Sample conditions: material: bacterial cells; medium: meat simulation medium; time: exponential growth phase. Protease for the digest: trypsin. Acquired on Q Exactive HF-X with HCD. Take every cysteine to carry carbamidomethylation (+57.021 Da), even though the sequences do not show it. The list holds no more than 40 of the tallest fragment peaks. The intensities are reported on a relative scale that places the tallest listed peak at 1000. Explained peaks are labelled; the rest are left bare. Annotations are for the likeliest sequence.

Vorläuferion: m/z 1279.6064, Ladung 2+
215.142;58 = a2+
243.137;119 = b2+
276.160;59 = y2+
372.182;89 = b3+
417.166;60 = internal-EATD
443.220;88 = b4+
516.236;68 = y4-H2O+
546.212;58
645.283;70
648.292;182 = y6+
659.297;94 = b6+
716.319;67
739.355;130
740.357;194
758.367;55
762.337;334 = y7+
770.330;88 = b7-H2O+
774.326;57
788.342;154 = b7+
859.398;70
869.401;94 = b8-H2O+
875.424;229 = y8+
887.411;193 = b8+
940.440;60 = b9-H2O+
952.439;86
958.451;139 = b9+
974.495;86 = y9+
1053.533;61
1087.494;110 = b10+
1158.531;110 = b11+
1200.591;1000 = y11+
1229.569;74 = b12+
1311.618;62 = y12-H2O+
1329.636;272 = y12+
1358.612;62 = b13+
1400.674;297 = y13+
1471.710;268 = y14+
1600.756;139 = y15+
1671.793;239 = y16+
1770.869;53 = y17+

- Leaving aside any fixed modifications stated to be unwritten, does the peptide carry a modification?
  None.

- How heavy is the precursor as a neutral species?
  Take the m/z, subtract 1.00728, multiply what remains by 2, and you get 2557.198 Da.

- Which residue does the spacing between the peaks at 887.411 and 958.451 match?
  Observed 71.040, residue mass 71.037, matched to alanine (A).

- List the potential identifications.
  * LEEATDEVAEAAEPEVINGGEEKE, 0.99

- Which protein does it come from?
  Large ribosomal subunit protein bL25 (ctc, A0A1D2L6R4, Brochothrix thermosphacta), residues 182 to 205.